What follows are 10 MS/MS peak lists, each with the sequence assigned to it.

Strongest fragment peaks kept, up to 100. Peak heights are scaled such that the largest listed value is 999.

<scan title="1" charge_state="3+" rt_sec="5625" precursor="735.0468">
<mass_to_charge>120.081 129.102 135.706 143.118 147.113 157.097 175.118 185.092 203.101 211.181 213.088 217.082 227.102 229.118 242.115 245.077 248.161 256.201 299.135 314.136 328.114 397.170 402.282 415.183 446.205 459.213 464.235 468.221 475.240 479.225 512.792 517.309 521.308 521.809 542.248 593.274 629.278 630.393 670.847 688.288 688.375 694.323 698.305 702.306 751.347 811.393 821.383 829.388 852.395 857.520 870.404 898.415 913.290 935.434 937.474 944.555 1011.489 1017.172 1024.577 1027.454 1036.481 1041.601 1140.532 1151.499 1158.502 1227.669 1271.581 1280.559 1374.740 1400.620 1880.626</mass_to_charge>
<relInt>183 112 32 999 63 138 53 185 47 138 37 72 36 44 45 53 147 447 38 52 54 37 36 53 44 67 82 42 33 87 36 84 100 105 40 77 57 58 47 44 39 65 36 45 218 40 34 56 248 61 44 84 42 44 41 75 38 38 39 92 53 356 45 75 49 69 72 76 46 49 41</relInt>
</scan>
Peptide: SPETVDSIFGEPSNLIDVKR
Confidence: 0.99
Alternative assignments: none found
Molecular formula: C96H155N25O34
Cleavages seen: 13 of 19
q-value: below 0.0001
Source protein: AT-rich interactive domain-containing protein 4A isoform X2 (LOC113504862, A0A7E5WQX1)
Protein's organism: Trichoplusia ni
Residues whose order the peaks leave open: S1-P2, V5-D6, S7-I8, G10-E11, N14-L15, V18-K19
Fragment annotation: 1041.60 y9 | 185.09 b2 | 120.08 imm F | 157.10 a2 | 521.81 y9++ isotope | 521.31 y9++ | 517.31 y4 | 944.56 y8 | 1227.67 y11 | 857.52 y7 | 630.39 y5 | 629.28 b6 | 829.39 b8 | 175.12 y1 | 415.18 b4 | 314.14 b3 | 1374.74 y12 | 811.39 b8-H2O | 542.25 internal-PETVD | 1024.58 y9-NH3 | 299.14 internal-PSN | 397.17 b4-H2O | 698.31 b7-H2O | 512.79 y9-NH3++ | 402.28 y3

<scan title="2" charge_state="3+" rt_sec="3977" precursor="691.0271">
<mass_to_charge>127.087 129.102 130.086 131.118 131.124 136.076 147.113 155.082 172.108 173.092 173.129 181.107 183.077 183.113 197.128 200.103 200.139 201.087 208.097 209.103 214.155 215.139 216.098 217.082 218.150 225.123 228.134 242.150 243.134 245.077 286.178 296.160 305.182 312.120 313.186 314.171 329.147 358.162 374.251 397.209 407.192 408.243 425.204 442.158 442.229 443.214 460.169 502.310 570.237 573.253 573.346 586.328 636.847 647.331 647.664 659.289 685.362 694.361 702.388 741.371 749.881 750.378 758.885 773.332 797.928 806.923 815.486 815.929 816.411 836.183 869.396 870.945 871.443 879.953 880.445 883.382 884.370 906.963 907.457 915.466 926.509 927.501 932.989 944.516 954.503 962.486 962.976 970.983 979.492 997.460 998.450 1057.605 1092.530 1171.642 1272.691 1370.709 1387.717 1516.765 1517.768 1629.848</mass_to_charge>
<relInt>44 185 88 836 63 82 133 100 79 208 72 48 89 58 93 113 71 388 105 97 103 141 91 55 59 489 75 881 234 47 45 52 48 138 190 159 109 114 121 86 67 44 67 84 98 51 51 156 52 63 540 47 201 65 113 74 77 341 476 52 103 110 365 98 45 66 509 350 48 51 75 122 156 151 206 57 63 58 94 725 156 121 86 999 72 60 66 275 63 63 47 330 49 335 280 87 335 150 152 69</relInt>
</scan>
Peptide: IQAELEDTNIELEAQRAK
Confidence: 0.99
Alternative assignments: none found
Molecular formula: C87H147N25O33
Cleavages seen: 17 of 17
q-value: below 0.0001
Source protein: Myosin heavy chain, non-muscle isoform X1 (LOC113492215, A0A7E5VAS2)
Protein's organism: Trichoplusia ni
Residues whose order the peaks leave open: none
Fragment annotation: 944.52 y8 | 242.15 b2 | 915.47 y16++ | 573.35 y5 | 225.12 b2-NH3 | 702.39 y6 | 201.09 internal-AE | 758.89 y13++ | 694.36 y12++ | 1171.64 y10 | 1387.72 y12 | 1057.61 y9 | 1272.69 y11 | 970.98 y17-NH3++ | 243.13 internal-EL | 173.09 internal-AE-CO | 636.85 y11++ | 313.19 b3 | 129.10 y1-H2O | 314.17 internal-AEL | 502.31 y4 | 871.44 y15-NH3++ | 926.51 y8-H2O | 1517.77 y13 isotope | 879.95 y15++ | 1516.77 y13 | 215.14 internal-EL-CO | 147.11 y1 | 870.95 y15-H2O++ | 927.50 y8-NH3 | 374.25 y3 | 358.16 internal-LED | 200.10 internal-QA | 750.38 y13-NH3++ | 329.15 internal-QAE | 749.88 y13-H2O++ | 214.16 a2 | 442.23 b4 | 907.46 y16-NH3++ isotope | 216.10 internal-TN | 183.08 internal-AE-H2O | 130.09 y1-NH3 | 1370.71 y12-NH3 | 172.11 internal-QA-CO | 228.13 internal-NI | 200.14 y2-H2O | 1629.85 y14 | 425.20 b4-NH3 | 962.98 b17++ | 806.92 y14-NH3++ | 979.49 y17++ | 997.46 b9-NH3 | 218.15 y2 | 906.96 y16-NH3++ | 217.08 internal-DT | 296.16 b3-NH3 | 460.17 internal-EDTN | 443.21 internal-AELE | 245.08 internal-ED | 586.33 y10++ | 408.24 y7++

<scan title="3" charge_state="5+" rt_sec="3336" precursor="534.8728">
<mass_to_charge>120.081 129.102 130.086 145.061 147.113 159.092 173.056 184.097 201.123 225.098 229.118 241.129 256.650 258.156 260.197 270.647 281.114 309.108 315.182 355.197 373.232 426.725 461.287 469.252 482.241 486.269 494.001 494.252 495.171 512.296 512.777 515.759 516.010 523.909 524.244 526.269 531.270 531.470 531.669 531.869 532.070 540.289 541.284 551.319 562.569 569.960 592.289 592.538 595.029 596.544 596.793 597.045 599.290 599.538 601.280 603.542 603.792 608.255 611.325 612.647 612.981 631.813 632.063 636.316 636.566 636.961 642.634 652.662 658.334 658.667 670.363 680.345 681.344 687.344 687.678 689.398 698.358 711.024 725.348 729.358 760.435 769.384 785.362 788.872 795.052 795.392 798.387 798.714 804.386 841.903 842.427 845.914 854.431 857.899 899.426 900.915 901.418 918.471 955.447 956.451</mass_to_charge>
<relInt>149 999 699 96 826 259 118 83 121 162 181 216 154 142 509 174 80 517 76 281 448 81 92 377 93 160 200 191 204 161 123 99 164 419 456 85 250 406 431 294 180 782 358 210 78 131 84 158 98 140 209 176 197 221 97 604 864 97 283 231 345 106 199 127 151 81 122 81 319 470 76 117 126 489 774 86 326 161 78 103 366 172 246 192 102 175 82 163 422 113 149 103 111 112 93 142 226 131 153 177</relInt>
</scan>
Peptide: TRPNAASHQGRDYDLNEIRSELK
Confidence: 0.99
Alternative assignments: none found
Molecular formula: C111H180N38O39
Cleavages seen: 12 of 22
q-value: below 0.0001
Source protein: AT-rich interactive domain-containing protein 4A isoform X2 (LOC113504862, A0A7E5WQX1)
Protein's organism: Trichoplusia ni
Residues whose order the peaks leave open: T1-R2, P3-N4, G10-D14, N16-E17, I18-E21
Fragment annotation: 129.10 y1-H2O | 147.11 y1 | 540.29 b5 | 687.68 y17+++ isotope | 130.09 y1-NH3 | 260.20 y2 | 687.34 y17+++ | 658.67 y16+++ isotope | 524.24 b14+++ isotope | 373.23 y6++ | 531.67 p-NH3^5 isotope | 804.39 b21+++ | 523.91 b14+++ | 531.47 p-NH3^5 | 469.25 b4 | 612.98 y15+++ isotope | 698.36 b7 | 658.33 y16+++ | 531.87 p-NH3^5 2nd isotope | 611.33 b6 | 531.27 p-H2O^5 | 785.36 b14++ | 612.65 y15+++ | 241.13 b2-NH3 | 551.32 y9++ | 532.07 p-NH3^5 3rd isotope | 270.65 b5++ | 711.02 y18+++ | 512.30 a5 | 486.27 internal-EIRS | 258.16 b2 | 918.47 y15++ | 569.96 y14+++ | 642.63 b17+++ | 680.35 b7-H2O | 841.90 b15++ | 854.43 y14++ | 482.24 b9++ | 670.36 a7

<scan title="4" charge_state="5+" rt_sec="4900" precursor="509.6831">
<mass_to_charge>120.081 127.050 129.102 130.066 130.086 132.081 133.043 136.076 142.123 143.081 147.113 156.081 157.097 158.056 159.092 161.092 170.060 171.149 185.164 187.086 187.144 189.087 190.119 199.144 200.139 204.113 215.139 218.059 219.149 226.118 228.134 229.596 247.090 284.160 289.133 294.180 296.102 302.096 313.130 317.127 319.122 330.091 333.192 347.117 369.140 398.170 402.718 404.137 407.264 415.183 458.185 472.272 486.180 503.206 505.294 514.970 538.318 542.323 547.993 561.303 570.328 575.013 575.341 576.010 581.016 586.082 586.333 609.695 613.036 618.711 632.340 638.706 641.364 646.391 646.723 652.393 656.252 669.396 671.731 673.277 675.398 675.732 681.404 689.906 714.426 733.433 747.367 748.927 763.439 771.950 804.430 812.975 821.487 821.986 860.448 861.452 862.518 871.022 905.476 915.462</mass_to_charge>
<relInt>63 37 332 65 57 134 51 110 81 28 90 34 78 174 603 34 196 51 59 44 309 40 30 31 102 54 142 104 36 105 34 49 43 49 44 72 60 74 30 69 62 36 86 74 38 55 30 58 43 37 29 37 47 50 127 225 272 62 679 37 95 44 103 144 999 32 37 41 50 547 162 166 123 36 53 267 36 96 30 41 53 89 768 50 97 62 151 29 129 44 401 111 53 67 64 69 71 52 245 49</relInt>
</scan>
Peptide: WC(cam)GVSTLVVFNRPANARRLSLK
Confidence: 0.90
Alternative assignments: none found
Molecular formula: C113H186N36O29S
Cleavages seen: 9 of 21
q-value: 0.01
Source protein: GATOR complex protein WDR59 (LOC113493264, A0A7E5VFD9)
Protein's organism: Trichoplusia ni
Residues whose order the peaks leave open: W1-C2, F10-L21
Fragment annotation: 581.02 y15+++ | 681.40 y18+++ | 547.99 y14+++ | 159.09 imm W | 618.71 y16+++ | 129.10 y1-H2O | 187.14 internal-TL-CO | 652.39 y17+++ | 514.97 y13+++ | 215.14 internal-TL | 763.44 y13-NH3++ | 812.98 y14-NH3++ | 218.06 internal-C(cam)G | 714.43 y19+++ | 147.11 y1 | 157.10 internal-GV | 347.12 b2 | 317.13 internal-C(cam)GV | 821.99 y14++ isotope | 120.08 imm F | 733.43 y20+++ | 319.12 a2 | 404.14 b3 | 130.09 y1-NH3 | 821.49 y14++ | 871.02 y15++ | 171.15 internal-VV-CO | 133.04 imm C(cam) | 689.91 y12-NH3++ | 503.21 b4 | 771.95 y13++ | 673.28 b6-H2O | 189.09 internal-ST | 161.09 internal-ST-CO | 199.14 internal-VV

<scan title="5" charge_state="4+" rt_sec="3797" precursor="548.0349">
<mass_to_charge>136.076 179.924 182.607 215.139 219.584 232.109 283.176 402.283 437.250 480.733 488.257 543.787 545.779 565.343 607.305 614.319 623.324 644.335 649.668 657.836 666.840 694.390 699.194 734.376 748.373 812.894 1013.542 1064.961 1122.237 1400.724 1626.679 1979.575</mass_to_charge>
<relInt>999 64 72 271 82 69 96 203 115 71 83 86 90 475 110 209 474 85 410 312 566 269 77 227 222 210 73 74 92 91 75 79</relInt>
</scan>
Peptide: ELPARLRMYDSYEYVRK
Confidence: 0.90
Alternative assignments: none found
Molecular formula: C98H153N27O28S
Cleavages seen: 6 of 16
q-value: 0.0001
Source protein: Dynein heavy chain, cytoplasmic (LOC113503403, A0A7E5WLB6)
Protein's organism: Trichoplusia ni
Residues whose order the peaks leave open: E1-L2, P3-D10, V15-K17
Fragment annotation: 136.08 imm Y | 666.84 b11++ | 565.34 y4 | 623.32 b10++ | 649.67 y15+++ | 657.84 b11-H2O++ | 215.14 a2 | 694.39 y5 | 748.37 b12++ | 812.89 b13++ | 614.32 b10-H2O++ | 402.28 y3 | 283.18 y4++

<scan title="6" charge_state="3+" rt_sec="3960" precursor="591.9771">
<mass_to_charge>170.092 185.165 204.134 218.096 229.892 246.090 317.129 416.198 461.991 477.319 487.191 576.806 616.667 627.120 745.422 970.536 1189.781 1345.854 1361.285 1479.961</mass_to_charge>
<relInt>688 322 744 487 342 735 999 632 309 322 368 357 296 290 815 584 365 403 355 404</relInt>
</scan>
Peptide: NMAVISTSPQNLNTVGK
Confidence: 0.90
Alternative assignments: none found
Molecular formula: C74H128N22O26S
Cleavages seen: 6 of 16
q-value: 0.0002
Source protein: Protein split ends isoform X1 (LOC113492996, A0A7E5VE49)
Protein's organism: Trichoplusia ni
Residues whose order the peaks leave open: N1-M2, I5-S8, P9-Q10, N11-V15, G16-K17
Fragment annotation: 317.13 b3 | 745.42 y7 | 204.13 y2 | 246.09 b2 | 416.20 b4 | 970.54 y9 | 218.10 a2

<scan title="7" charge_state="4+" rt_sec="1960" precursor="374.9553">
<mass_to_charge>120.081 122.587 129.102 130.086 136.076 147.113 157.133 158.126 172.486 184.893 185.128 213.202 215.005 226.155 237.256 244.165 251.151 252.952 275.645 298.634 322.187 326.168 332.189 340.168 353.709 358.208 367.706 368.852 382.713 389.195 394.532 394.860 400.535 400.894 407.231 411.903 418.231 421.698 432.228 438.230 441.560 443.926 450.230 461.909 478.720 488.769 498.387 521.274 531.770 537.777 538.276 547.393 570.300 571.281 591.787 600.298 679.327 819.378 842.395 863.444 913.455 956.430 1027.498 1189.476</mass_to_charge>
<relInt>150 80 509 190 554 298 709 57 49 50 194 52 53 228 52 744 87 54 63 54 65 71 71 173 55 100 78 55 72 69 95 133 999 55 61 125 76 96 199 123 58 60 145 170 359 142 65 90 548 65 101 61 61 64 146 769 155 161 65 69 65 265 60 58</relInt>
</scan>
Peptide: IALHARNAEYNPK
Confidence: 0.99
Alternative assignments: none found
Molecular formula: C66H105N21O19
Cleavages seen: 8 of 12
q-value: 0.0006
Source protein: TATA-box-binding protein (LOC113497581, A0A7E5VXG6)
Protein's organism: Trichoplusia ni
Residues whose order the peaks leave open: A5-E9
Fragment annotation: 400.54 y10+++ | 600.30 y10++ | 244.17 y2 | 157.13 a2 | 136.08 imm Y | 531.77 y9++ | 129.10 y1-H2O | 147.11 y1 | 226.16 y2-H2O | 185.13 b2 | 130.09 y1-NH3 | 461.91 y12+++ | 591.79 y10-NH3++ | 488.77 b9++ | 438.23 y11+++ | 358.21 y3 | 521.27 y4 | 251.15 internal-LH | 122.59 y2++ | 322.19 internal-ALH | 570.30 b10++

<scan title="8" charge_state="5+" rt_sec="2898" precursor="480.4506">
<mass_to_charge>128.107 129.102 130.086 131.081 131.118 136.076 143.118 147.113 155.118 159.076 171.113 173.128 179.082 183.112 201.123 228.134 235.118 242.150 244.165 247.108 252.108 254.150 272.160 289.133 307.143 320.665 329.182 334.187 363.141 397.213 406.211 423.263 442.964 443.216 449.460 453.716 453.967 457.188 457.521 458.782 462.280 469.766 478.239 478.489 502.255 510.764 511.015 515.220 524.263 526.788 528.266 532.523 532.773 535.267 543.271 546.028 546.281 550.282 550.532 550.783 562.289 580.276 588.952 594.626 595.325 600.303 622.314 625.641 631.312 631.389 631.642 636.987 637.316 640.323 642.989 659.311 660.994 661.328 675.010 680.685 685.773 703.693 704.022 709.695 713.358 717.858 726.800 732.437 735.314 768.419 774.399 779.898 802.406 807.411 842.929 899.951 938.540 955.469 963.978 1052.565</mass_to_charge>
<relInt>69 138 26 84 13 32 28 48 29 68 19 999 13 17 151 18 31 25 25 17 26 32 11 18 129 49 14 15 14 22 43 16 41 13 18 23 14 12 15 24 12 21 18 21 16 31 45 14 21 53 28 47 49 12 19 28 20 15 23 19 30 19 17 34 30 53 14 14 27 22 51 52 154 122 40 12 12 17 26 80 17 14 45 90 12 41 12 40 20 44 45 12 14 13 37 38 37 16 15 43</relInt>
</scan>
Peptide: TVASLQNHLNMHNGIKPHVC(cam)K
Confidence: 0.99
Alternative assignments: none found
Molecular formula: C102H168N34O29S2
Cleavages seen: 17 of 20
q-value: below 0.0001
Source protein: Transcriptional repressor CTCFL-like (LOC113503682, A0A7E5WLA4)
Protein's organism: Trichoplusia ni
Residues whose order the peaks leave open: T1-V2, N10-M11, G14-I15
Fragment annotation: 173.13 a2 | 201.12 b2 | 129.10 y1-H2O | 307.14 y2 | 640.32 y5 | 709.70 y18+++ | 131.08 internal-AS-CO | 680.69 y17+++ | 159.08 internal-AS | 600.30 y15+++ | 526.79 y9++ | 320.67 y5++ | 147.11 y1 | 774.40 y13++ | 768.42 y6 | 406.21 y3 | 1052.57 y9 | 717.86 y12++ | 642.99 y16+++ | 899.95 y15++ | 842.93 y14++ | 254.15 b3-H2O | 235.12 internal-PH | 562.29 y14+++ | 143.12 internal-VA-CO | 252.11 internal-NH | 130.09 y1-NH3 | 244.17 a3 | 242.15 internal-LQ | 397.21 y10+++ | 469.77 y8++ | 543.27 y4 | 171.11 internal-VA | 289.13 y2-H2O | 228.13 internal-LN | 183.11 b2-H2O | 955.47 y16-NH3++ | 963.98 y16++ | 334.19 internal-PHV | 329.18 internal-SLQ | 462.28 internal-KPHV | 272.16 b3

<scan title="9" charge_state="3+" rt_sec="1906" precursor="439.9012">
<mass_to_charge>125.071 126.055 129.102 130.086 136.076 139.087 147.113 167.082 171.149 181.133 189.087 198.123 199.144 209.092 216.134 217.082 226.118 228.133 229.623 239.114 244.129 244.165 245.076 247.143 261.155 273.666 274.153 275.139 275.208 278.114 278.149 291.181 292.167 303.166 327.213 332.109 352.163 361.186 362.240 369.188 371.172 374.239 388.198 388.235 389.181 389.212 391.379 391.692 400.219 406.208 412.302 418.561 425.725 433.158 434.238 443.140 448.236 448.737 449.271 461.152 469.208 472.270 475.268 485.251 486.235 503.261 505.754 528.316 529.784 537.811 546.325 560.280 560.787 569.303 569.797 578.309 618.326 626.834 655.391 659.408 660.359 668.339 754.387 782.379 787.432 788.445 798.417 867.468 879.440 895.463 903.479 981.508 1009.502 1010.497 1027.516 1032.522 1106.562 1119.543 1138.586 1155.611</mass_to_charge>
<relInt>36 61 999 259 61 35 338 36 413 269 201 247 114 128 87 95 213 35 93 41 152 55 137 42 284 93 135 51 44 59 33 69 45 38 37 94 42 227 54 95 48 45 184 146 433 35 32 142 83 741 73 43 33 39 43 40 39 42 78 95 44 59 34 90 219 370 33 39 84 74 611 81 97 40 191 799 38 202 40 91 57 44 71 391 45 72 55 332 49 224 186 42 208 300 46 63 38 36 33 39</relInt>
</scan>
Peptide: VVSEDELPSSKK
Confidence: 0.99
Alternative assignments: none found
Molecular formula: C56H96N14O22
Cleavages seen: 10 of 11
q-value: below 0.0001
Source protein: Pre-mRNA-processing factor 39 isoform X1 (LOC113504863, A0A7E5WSK8)
Protein's organism: Trichoplusia ni
Residues whose order the peaks leave open: none
Fragment annotation: 129.10 y1-H2O | 546.33 y5 | 171.15 a2 | 147.11 y1 | 181.13 b2-H2O | 130.09 y1-NH3 | 903.48 y8 | 199.14 b2 | 461.15 internal-SEDE | 332.11 internal-SED | 273.67 y5++ | 659.41 y6 | 216.13 y4-H2O++ | 400.22 internal-PSSK | 560.28 y10++ | 449.27 y4 | 788.45 y7 | 1032.52 y9 | 362.24 y3 | 275.21 y2 | 528.32 y5-H2O | 303.17 internal-SSK | 1119.54 y10

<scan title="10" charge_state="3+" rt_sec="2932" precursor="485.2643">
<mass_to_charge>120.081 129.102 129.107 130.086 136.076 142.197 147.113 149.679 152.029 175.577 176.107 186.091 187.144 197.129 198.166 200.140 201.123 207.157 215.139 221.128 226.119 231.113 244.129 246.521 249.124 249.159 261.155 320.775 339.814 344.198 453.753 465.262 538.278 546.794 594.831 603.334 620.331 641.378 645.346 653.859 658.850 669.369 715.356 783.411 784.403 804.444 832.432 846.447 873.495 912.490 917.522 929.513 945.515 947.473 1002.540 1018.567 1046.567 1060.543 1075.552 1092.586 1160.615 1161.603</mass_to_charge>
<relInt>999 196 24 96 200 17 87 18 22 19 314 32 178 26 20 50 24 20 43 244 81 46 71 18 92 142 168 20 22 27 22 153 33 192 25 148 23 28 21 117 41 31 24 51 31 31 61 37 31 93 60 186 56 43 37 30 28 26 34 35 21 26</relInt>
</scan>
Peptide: FTIYPRSQTVNK
Confidence: 0.99
Alternative assignments: none found
Molecular formula: C66H104N18O19
Cleavages seen: 6 of 11
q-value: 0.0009
Source protein: Nuclear pore complex protein Nup85 (LOC113492237, A0A7E5VAW0)
Protein's organism: Trichoplusia ni
Residues whose order the peaks leave open: P5-V10
Fragment annotation: 120.08 imm F | 221.13 a2 | 136.08 imm Y | 129.10 y1-H2O | 546.79 y9++ | 929.51 y8 | 187.14 internal-TI-CO | 261.16 y2 | 465.26 y8++ | 603.33 y10++ | 653.86 y11++ | 130.09 y1-NH3 | 912.49 y8-NH3 | 249.12 b2 | 147.11 y1 | 244.13 y2-NH3 | 231.11 b2-H2O | 215.14 internal-TI | 1092.59 y9 | 1075.55 y9-NH3 | 538.28 y9-NH3++ | 669.37 internal-PRSQTV | 344.20 b3-H2O | 197.13 internal-TI-H2O | 201.12 internal-TV

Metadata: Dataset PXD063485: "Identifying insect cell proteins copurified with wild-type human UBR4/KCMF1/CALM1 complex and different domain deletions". Organism: Trichoplusia ni. Sample conditions: strain: High Five cells; material: purified recombinant human UBR4/KCMF1/CALM1 complex with copurified insect proteins; extract: HisTrap affinity and size-exclusion purification. Proteins were proteolysed with trypsin. Instrument: Orbitrap Exploris 480, HCD.